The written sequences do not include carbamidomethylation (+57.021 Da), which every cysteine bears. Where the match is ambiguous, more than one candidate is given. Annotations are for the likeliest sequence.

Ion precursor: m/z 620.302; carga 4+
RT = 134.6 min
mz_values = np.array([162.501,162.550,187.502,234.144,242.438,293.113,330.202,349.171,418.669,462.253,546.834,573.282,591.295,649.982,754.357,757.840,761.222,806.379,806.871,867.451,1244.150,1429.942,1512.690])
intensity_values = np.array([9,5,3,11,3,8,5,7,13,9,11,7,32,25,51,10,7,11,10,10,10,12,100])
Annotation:
234.144  y2 +SK
349.171  y3 +D
462.253  y4 +I
591.295  y5 +E
754.357  y6 +Y
867.451  y7 +L
1512.690  b13
806.379  b14++ +V
573.282  y5-H2O
293.113  YE internal
First choice: TSHM[Oxidation]DVLIHFEEGVLYEIDSK
How sure: 0.90
Elemental formula: C110H168N26O37S; Monoisotopic mass: 2477.1784 Da; Explained intensity: 67%; Cleavages seen: 7 of 20; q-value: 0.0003; Residues whose order the peaks leave open: T1-G13, S20-K21

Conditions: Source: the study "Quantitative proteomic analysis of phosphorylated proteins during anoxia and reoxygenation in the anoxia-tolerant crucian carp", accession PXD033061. The sample comes from Carassius carassius. Experimental condition: material: brain; extract: phosphopeptides (TiO2 enrichment). For digestion, trypsin was used. MS used: Q Exactive.